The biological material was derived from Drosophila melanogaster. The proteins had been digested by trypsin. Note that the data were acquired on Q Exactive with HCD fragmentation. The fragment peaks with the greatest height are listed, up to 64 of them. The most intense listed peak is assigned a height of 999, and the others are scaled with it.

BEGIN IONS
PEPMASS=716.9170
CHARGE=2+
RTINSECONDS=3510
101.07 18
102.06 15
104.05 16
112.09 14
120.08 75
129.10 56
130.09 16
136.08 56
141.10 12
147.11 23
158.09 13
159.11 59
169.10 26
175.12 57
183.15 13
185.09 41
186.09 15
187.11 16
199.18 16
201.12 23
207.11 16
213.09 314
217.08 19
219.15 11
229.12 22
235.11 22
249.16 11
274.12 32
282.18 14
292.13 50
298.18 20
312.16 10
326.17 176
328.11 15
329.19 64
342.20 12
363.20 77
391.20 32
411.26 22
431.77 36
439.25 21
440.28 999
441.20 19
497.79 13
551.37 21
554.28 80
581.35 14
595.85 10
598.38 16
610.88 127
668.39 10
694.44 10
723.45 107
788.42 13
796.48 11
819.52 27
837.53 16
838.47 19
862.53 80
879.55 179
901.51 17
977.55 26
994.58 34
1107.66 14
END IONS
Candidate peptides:
1. PDIIDPAILRPGR [80%]
2. PDLIDPALLRPGR [20%]
The sequence fits with Ile and with Leu.
Observed mass: 1431.819 Da
Peak annotations (top candidate):
imm(R-NH3)	112.09
internal PA-CO	141.10
y1-NH3+	158.09
internal PA	169.10
y1+	175.12
a2+	185.09
internal DI-CO	201.12
b2+	213.09
internal DI	229.12
internal PAI	282.18
a3+	298.18
y3-NH3+	312.16
b3+	326.17
y3+	329.19
internal DII	342.20
a4+	411.26
y8-NH3++	431.77
b4+	439.25
y8++	440.28
y9++	497.79
internal PAILR	551.37
b5+	554.28
y5-NH3+	581.35
y5+	598.38
y11++	610.88
y12++	668.39
y8-NH3+	862.53
y8+	879.55
y9-NH3+	977.55
y9+	994.58
y10+	1107.66